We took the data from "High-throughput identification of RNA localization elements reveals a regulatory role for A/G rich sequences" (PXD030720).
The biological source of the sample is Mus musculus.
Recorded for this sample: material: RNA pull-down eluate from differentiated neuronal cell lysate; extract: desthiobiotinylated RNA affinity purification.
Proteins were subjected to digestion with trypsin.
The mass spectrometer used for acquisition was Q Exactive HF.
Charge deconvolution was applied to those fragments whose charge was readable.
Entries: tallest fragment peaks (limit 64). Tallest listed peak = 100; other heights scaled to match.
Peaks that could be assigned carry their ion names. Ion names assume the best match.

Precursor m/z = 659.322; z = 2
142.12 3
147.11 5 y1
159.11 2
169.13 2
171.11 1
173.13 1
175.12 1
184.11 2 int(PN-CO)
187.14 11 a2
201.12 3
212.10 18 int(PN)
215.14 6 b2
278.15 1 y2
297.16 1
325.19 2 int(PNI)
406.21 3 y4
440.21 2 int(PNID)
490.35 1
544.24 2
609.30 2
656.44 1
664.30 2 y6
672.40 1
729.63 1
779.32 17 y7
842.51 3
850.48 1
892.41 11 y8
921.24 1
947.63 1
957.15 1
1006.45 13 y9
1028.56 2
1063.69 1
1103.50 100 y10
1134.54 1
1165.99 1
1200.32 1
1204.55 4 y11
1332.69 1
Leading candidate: ITPNIDEEGAMK
How sure: 0.99
Alternative assignments: none
Modifications: none
Chemical formula: C55H92N14O21S
Calculated mass: 1316.6282 Da
Bonds covered: 9 of 11
Protein match: Dedicator of cytokinesis protein 11 (Dock11, A2AF47)
Location: 1669-1680
Precursor neutral mass: 1316.629 Da
Order not shown by the fragments: G9-A10